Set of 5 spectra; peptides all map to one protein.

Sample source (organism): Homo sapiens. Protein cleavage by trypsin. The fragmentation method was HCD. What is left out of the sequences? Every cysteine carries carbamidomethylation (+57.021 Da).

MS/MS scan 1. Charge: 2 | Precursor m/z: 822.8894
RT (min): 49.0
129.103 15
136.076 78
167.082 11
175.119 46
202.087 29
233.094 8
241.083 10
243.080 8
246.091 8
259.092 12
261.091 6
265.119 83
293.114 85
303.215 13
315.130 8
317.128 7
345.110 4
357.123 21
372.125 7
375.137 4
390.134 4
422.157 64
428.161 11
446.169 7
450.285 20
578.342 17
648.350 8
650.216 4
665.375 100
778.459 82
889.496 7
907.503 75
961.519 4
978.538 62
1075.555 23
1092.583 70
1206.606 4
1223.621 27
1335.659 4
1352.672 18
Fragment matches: imm. Y 136.076; y1 175.119; internal-EM-CO 233.094; internal-EE-H2O 241.083; internal-EM-H2O 243.080; internal-MN 246.091; internal-EE 259.092; internal-EM 261.091; a2 265.119; b2 293.114; y2 303.215; internal-NAE 315.130; internal-MNA 317.128; internal-EMN-H2O 357.123; internal-EEM-H2O 372.125; internal-EMN 375.137; internal-EEM 390.134; b3 422.157; internal-EMNA 446.169; y3 450.285; y4 578.342; y5-NH3 648.350; b5-NH3 650.216; y5 665.375; y6 778.459; y7-H2O 889.496; y7 907.503; y8-NH3 961.519; y8 978.538; y9-NH3 1075.555; y9 1092.583; y10-NH3 1206.606; y10 1223.621; y11 1352.672
Matches:
1. YEEMNAEISQFKR, 99%

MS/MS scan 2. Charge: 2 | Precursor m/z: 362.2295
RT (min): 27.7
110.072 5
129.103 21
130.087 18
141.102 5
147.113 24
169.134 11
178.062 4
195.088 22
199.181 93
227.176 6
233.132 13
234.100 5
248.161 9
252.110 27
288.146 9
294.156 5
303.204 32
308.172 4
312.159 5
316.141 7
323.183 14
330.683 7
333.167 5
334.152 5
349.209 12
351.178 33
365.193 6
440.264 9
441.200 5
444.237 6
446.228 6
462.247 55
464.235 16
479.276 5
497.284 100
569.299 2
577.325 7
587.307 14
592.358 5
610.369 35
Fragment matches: imm. H 110.072; y1-H2O 129.103; y1-NH3 130.087; y1 147.113; internal-GH 195.088; a2 199.181; b2 227.176; internal-GHG 252.110; internal-HGV 294.156; y3 303.204; internal-IGH 308.172; internal-GHGV 351.178; internal-IGHG 365.193; y4 440.264; y5 497.284; y6 610.369
Matches:
1. LIGHGVK, 99%

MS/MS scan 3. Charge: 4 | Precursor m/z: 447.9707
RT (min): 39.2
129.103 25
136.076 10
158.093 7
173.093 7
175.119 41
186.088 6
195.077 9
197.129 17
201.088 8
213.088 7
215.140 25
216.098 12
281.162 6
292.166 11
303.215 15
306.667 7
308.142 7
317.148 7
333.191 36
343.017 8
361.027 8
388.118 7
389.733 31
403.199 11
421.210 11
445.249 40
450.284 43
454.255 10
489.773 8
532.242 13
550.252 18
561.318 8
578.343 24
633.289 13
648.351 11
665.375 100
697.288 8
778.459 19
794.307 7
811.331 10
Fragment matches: imm. Y 136.076; y1-NH3 158.093; internal-AE-CO 173.093; y1 175.119; internal-NA 186.088; internal-AE 201.088; internal-SQ 216.098; y4-NH3²⁺ 281.162; b2 292.166; y2 303.215; y5²⁺ 333.191; y6²⁺ 389.733; b3-H2O 403.199; b3 421.210; y7-H2O²⁺ 445.249; y3 450.284; y7²⁺ 454.255; y8²⁺ 489.773; b4-H2O 532.242; b4 550.252; y4-NH3 561.318; y4 578.343; b5-CH4SO 633.289; y5-NH3 648.351; y5 665.375; b5 697.288; y6 778.459; b6-NH3 794.307; b6 811.331
Matches:
1. KYEEM(ox)NAEISQFKR, 99%

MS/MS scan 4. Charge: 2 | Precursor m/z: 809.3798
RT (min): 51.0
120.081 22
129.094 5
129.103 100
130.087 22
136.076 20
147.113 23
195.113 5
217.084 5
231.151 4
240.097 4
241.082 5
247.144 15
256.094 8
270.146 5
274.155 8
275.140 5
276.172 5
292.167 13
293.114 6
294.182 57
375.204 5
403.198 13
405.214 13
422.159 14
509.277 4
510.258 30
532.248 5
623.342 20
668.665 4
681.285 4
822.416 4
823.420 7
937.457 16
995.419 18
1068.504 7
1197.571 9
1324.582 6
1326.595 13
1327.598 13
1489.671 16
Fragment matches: imm. F 120.081; y1-H2O 129.103; y1-NH3 130.087; imm. Y 136.076; y1 147.113; internal-SQ(deam) 217.084; b2-H2O 274.155; b2-NH3 275.140; y2-H2O 276.172; b2 292.167; internal-YE 293.114; y2 294.182; b3-H2O 403.198; y3-H2O 405.214; internal-YEE 422.159; y4 510.258; b4-H2O 532.248; y5 623.342; y7 823.420; y8 937.457; b8 995.419; y9 1068.504; b11 1324.582; y11 1326.595; y11 iso1 1327.598; y12 1489.671
Matches:
1. KYEEMNAEISQ(deam)FK, 99%

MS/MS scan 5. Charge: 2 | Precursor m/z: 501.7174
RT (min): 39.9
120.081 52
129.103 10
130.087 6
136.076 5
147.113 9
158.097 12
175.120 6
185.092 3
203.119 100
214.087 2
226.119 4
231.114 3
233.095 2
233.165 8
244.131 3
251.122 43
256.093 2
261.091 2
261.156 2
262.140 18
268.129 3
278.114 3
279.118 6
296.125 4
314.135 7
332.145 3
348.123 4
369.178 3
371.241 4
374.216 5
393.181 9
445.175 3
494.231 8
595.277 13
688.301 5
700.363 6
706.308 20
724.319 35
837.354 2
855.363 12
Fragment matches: imm. F 120.081; y1-H2O 129.103; y1-NH3 130.087; y1 147.113; internal-TM 233.095; y2-H2O 244.131; a2 251.122; internal-ME 261.091; y2 262.140; b2 279.118; internal-ETT-H2O 314.135; internal-ETT 332.145; internal-TMN(deam) 348.123; y3 393.181; y4 494.231; y5 595.277; y6-H2O 706.308; y6 724.319; y7-H2O 837.354; y7 855.363
Matches:
1. FMETTMN(deam)K, 99%

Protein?
Guanylate-binding protein 6 (GBP6, Q6ZN66).

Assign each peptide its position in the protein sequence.
FMETTMNK (383-390), KYEEMNAEISQFK (567-579), KYEEMNAEISQFKR (567-580), YEEMNAEISQFKR (568-580), LIGHGVK (614-620).

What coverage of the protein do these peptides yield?
29 of the 633 residues, or 5%.